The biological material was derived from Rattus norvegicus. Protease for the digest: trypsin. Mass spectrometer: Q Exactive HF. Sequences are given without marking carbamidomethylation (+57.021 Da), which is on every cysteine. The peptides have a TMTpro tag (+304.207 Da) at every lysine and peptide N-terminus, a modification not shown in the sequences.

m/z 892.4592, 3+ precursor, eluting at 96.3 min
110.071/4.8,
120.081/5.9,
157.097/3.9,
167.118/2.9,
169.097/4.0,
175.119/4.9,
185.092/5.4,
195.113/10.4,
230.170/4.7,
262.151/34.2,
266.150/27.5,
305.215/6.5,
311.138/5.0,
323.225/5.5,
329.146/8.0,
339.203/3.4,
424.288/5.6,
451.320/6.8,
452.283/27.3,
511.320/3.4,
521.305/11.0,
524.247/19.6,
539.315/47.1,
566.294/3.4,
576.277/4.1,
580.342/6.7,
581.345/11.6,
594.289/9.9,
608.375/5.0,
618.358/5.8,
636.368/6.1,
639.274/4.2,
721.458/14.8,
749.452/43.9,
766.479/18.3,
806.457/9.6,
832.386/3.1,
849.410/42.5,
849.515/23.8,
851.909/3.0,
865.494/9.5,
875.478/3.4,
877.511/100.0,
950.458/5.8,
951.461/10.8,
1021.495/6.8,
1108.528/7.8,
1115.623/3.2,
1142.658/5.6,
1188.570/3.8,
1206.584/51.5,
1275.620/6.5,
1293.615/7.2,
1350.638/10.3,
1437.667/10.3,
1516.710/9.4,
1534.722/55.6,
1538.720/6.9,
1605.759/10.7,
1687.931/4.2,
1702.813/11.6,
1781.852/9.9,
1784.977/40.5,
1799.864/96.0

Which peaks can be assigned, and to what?
- 175.119: y1 +R
- 262.151: y2 +S
- 524.247: y4 +FD
- 639.274: y5 +D
- 849.410: y7 +PL
- 950.458: y8 +T
- 1021.495: y9 +A
- 1108.528: y10 +S
- 452.283: b1 +F
- 539.315: b2 +S
- 636.368: b3 +P
- 749.452: b4 +L
- 877.511: b5 +Q
- 1142.658: b8 +PPA
- 311.138: y5-H2O++
- 832.386: y7-NH3
- 594.289: y11-H2O++
- 521.305: b2-H2O
- 618.358: b3-H2O
- 424.288: a1
- 511.320: a2
- 608.375: a3
- 721.458: a4
- 849.515: a5
- 157.097: internal SP-CO
- 167.118: internal PP-CO
- 169.097: internal PA
- 185.092: internal SP
- 195.113: internal PP
- 266.150: internal PPA
- 329.146: internal PSGS
- 339.203: internal PLQ
- 120.081: imm F
- 305.215: cleaved tag

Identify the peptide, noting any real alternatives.
FSPLQPPAPSGSPSATPLDFDSR
Reliability: 99%
Alternatives: -